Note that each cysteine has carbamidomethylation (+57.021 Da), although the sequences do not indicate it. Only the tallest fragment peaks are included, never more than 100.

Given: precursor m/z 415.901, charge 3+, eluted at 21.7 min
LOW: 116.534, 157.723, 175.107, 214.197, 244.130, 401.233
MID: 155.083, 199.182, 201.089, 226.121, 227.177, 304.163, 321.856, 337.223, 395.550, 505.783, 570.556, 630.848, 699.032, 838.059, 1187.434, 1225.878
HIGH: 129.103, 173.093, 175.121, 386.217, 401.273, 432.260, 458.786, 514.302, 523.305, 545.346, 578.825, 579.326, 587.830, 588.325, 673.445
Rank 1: AEEDKKLKER, probability 0.99
Molecular formula: C52H92N16O19 | Share of listed intensity explained: 71% | Cleavages seen: 9 of 9 | Protein: Endoplasmic reticulum chaperone BiP (HSPA5, P11021) | Protein positions: 549-558 | Species: Homo sapiens | Measured neutral mass: 1244.681 Da | Order not shown by the fragments: none
Annotated peaks: a2 = 173.09; y1 = 175.12; b2 = 201.09; int(DK) = 244.13; y2 = 304.16; y5++ = 337.22; y6++ = 401.27; y3 = 432.26; y7++ = 458.79; y8-H2O++ = 514.30; y8++ = 523.31; y4 = 545.35; y9-H2O++ = 578.83; y9-H2O++ 13C = 579.33; y9++ = 587.83; y5 = 673.45

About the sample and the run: Organism(s): Homo sapiens. Precursors were fragmented using HCD.